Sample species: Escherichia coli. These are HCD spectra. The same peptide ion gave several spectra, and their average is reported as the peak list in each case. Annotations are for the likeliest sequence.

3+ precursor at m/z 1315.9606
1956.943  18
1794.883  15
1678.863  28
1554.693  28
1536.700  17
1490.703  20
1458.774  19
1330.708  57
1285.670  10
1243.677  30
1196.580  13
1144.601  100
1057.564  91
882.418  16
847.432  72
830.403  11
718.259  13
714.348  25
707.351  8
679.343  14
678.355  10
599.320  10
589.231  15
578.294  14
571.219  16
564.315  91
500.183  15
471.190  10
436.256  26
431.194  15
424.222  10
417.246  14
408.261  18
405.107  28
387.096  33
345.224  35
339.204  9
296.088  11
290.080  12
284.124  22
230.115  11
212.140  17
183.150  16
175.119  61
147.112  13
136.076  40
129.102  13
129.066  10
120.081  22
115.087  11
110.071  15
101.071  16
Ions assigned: immonium Q at 101.071, immonium H at 110.071, immonium F at 120.081, immonium Y at 136.076, y1 at 175.119, internal-PAD at 284.124, b2 at 290.080, internal-PQI at 339.204, b3-18 at 387.096, b3 at 405.107, y3 at 417.246, y7^2 at 424.222, internal-PADF at 431.194, internal-PPQI at 436.256, b4-18 at 500.183, y4 at 564.315, b5-18 at 571.219, internal-PLHTE at 578.294, b5 at 589.231, internal-PPQIY at 599.320, y5 at 679.343, internal-PPQIYD at 714.348, b6-18 at 718.259, y7-17 at 830.403, y7 at 847.432, y9 at 1057.564, y10 at 1144.601, y11 at 1243.677, y12 at 1330.708, y13 at 1458.774, b13-64 at 1490.703, b13-18 at 1536.700, b13 at 1554.693, y15 at 1678.863, y17 at 1956.943
ID: EC[Carbamidomethyl]DLAM[Oxidation]LPLHTEQPPQIYDGYQSVSPLPADFLER, near certain
Modifications: carbamidomethylation on C2 and oxidation on M6
Calculated mass: 3944.8601 Da
Organism: Escherichia coli